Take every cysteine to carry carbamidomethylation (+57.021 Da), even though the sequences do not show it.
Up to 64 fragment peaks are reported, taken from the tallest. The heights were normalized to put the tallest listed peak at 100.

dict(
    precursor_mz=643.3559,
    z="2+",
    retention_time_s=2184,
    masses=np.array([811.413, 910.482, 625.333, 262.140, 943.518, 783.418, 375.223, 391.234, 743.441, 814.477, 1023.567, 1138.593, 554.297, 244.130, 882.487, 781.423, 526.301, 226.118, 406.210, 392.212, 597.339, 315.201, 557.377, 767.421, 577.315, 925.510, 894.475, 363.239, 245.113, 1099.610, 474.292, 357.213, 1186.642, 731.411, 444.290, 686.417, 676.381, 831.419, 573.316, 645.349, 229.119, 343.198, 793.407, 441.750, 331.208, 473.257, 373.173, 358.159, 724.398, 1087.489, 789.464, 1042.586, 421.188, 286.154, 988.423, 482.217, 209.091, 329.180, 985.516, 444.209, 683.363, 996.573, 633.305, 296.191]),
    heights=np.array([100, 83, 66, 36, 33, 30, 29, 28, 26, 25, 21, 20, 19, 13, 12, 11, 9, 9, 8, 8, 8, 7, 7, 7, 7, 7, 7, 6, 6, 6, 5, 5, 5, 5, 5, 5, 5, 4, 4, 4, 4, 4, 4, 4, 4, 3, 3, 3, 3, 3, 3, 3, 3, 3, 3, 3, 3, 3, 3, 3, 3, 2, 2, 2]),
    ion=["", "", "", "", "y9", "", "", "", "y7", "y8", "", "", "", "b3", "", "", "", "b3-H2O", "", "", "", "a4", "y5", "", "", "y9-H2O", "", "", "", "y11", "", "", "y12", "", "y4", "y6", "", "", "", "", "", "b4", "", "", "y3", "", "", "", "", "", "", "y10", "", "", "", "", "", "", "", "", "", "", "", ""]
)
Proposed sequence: VSGVEAGEIIGVR
Estimated probability: 90%
Chemical formula: C55H96N16O19; Calculated mass: 1284.7038 Da; Intensity explained: 20%; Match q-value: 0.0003; Observed mass: 1284.697 Da

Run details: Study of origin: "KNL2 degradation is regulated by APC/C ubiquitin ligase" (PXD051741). In terms of species, the sample is from Arabidopsis thaliana. The sample: extract: IgG bead affinity purification, in-gel tryptic digest. The protease here was trypsin. The data come from maXis.